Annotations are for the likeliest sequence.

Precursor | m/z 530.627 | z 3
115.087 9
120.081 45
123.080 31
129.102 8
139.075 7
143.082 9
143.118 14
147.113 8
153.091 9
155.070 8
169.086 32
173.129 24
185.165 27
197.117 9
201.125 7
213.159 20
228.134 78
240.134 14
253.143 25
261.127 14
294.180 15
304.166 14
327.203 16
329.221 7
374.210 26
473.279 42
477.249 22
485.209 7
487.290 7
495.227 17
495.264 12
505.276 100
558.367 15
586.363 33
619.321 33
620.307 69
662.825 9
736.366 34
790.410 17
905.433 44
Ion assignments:
147.11,y1 +K
294.18,y2 +F
505.28,y4 +PN
253.14,y4^2+
620.31,y5 +D
790.41,y7 +GI
905.43,y8 +D
213.16,b2 +VL
473.28,b4 +LM[+15.9949]
586.36,b5 +L
129.10,y1-H2O
185.17,a2
558.37,a5
261.13,internal LM[+15.9949]
374.21,internal LLM[+15.9949]
120.08,imm F
Sequence: VLLM[+15.9949]LVDGIDPNFK
How sure: 99%
Mods: oxidation on M4
Chemical formula: C73H120N16O21S
Monoisotopic mass: 1588.8535 Da
Backbone bonds with an ion: 9 of 13
Protein match: Histone-lysine N-methyltransferase EHMT1 (EHMT1, Q9H9B1)
Protein's organism: Homo sapiens
Order taken from the database: V1-L2, L3-M4, G8-I9, P11-N12

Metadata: The biological material was derived from Homo sapiens. Experimental condition: strain: U2OS; treatment: hydroxyurea; time: 2 h; extract: His10-SUMO-2 conjugate purification (denaturing). Digestion protease: trypsin. Precursor fragmentation: HCD.